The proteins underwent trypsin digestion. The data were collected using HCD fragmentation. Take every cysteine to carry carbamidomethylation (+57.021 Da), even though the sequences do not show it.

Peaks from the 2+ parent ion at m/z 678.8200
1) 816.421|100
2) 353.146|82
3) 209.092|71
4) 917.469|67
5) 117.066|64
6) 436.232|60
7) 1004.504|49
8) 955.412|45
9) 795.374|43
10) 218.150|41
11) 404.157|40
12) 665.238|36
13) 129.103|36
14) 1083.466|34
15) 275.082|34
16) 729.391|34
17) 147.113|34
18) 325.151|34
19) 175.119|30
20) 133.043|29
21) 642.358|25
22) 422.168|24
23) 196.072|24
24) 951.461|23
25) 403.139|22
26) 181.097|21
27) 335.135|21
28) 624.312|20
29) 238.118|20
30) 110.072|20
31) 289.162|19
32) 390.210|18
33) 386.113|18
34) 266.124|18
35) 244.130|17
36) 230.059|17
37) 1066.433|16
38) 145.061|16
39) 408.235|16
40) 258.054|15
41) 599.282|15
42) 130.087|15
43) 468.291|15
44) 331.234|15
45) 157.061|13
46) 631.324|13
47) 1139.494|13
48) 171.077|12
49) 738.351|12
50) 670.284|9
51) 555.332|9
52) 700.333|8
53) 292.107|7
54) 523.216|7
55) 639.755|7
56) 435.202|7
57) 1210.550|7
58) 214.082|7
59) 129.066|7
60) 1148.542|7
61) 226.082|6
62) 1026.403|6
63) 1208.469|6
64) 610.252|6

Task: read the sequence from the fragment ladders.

The precursor's neutral mass is 1355.625 Da, given m/z 678.8200 and charge 2+.

For the y series, read from the C-terminus and start from water plus a proton (19.018):
y1 147.113: +128.095 = K
y2 218.150: +71.037 = A
y3 331.234: +113.084 = L/I
y4 468.291: +137.057 = H
y5 555.332: +87.041 = S
y6 642.358: +87.026 = S
y7 729.391: +87.033 = S
y8 816.421: +87.030 = S
y9 917.469: +101.048 = T
y10 1004.504: +87.035 = S
y12 1148.542: +144.038 = possibly G + S
Subtract the last y ion from the whole peptide (MH+): 208.09 = possibly A + H

Take a proton (1.007) as the start and read the b series from the N-terminus:
b2 209.092: +208.085 = possibly A + H
b4 353.146: +144.054 = possibly G + S
b ion 1026.403: +673.257 = a gap (residues unknown)
b ion 1139.494: +113.091 = L/I
How far from the last b ion to MH+ minus water? 199.13 = possibly A + K

These steps get as far as [208.085][144.054]STSSSSHLAK, leaving the gaps open. Leu and Ile weigh the same, so both are written L.

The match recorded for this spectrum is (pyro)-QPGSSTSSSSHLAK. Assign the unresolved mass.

208.085 = (pyro)-QP (calculated 208.085)
144.054 = GS (calculated 144.053)
The peptide's calculated mass is 1355.632 Da.

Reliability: 90%
Fragment ions:
110.072  imm. H
117.066  int(GS-CO)
129.103  y1-H2O
130.087  y1-NH3
145.061  int(GS)
147.113  y1
181.097  a2
209.092  b2
218.150  y2
238.118  a3
325.151  a4
331.234  y3
335.135  b4-H2O
353.146  b4
422.168  b5-H2O
468.291  y4
523.216  b6-H2O
555.332  y5
610.252  b7-H2O
642.358  y6
729.391  y7
816.421  y8
917.469  y9
1004.504  y10
1026.403  b11
1139.494  b12
1148.542  y12